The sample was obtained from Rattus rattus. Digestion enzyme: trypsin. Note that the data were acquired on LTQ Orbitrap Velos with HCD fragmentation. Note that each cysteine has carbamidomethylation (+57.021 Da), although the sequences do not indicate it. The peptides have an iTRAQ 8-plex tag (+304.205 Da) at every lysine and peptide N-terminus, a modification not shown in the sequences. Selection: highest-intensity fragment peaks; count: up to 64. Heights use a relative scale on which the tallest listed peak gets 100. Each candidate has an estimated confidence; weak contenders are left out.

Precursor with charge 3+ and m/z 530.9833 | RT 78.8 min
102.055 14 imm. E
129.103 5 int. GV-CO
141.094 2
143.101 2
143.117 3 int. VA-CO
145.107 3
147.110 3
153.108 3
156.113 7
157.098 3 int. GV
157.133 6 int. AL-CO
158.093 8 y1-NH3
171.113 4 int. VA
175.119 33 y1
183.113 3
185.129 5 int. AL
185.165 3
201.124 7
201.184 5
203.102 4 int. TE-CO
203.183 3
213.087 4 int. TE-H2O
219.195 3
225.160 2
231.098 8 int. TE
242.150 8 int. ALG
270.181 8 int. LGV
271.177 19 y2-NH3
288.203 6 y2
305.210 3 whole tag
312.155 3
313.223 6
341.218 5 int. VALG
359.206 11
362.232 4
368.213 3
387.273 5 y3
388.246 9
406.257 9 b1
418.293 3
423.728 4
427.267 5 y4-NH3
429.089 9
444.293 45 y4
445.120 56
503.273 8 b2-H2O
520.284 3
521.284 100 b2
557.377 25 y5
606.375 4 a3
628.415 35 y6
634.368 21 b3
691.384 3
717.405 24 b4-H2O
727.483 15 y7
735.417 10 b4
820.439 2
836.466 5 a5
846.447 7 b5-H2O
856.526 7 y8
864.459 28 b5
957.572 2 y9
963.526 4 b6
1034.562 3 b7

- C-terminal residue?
  R (arginine).

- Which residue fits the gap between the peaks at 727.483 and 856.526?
  Difference 129.043, in line with glutamate (E) (residue mass 129.043).

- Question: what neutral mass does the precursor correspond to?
  Applying (m/z − 1.00728) × 3 yields 1589.928 Da.

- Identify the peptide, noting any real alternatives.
  1. TDITEVALGVLR (confidence 99%)

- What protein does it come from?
  NADPH:adrenodoxin oxidoreductase, mitochondrial (Fdxr, P56522, Rattus norvegicus), residues 208 to 219.